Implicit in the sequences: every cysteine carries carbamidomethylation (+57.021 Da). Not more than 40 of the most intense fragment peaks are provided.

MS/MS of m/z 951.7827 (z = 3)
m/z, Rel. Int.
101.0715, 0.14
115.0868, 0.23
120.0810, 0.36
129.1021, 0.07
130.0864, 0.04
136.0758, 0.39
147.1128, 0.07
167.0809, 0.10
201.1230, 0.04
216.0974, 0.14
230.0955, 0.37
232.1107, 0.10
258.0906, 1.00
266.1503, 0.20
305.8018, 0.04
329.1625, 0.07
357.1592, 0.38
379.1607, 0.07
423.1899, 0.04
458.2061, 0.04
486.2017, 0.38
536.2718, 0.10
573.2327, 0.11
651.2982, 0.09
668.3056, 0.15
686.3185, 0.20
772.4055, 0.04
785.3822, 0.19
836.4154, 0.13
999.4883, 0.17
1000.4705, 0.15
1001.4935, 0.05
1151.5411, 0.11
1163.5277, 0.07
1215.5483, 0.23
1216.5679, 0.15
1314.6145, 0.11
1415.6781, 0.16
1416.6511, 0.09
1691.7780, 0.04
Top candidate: PCVESLVSQYFQTVTDYGKDLM[Oxidation]EK (confidence 99%)
Formula: C125H193N29O43S2
Theoretical neutral mass: 2852.3248 Da
Share of listed intensity explained: 83%
Bond coverage: 17 of 23
From protein: Apolipoprotein A-II (APOA2, P02652)
Location: 28-51
Protein's organism: Homo sapiens
Observed mass: 2852.326 Da
Specificity: one end was not made by the enzyme
Peak assignments: imm. Q 101.0715 | imm. F 120.0810 | y1-H2O 129.1021 | y1-NH3 130.0864 | imm. Y 136.0758 | y1 147.1128 | internal SL 201.1230 | internal SQ 216.0974 | a2 230.0955 | b2 258.0906 | a3 329.1625 | b3 357.1592 | internal SQY 379.1607 | y3 423.1899 | a4 458.2061 | b4 486.2017 | y4 536.2718 | b5 573.2327 | y5 651.2982 | b6-H2O 668.3056 | b6 686.3185 | b7 785.3822 | y7 836.4154 | y8 999.4883 | b9 1000.4705 | b10 1163.5277 | y10 1215.5483 | y11 1314.6145 | y12 1415.6781

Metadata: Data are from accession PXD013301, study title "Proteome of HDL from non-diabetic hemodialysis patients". The sample originates from Homo sapiens. Conditions of this sample: material: HDL from plasma; clinical group: hemodialysis, non-diabetic. Cleavage enzyme: trypsin. Spectra were acquired on Q Exactive.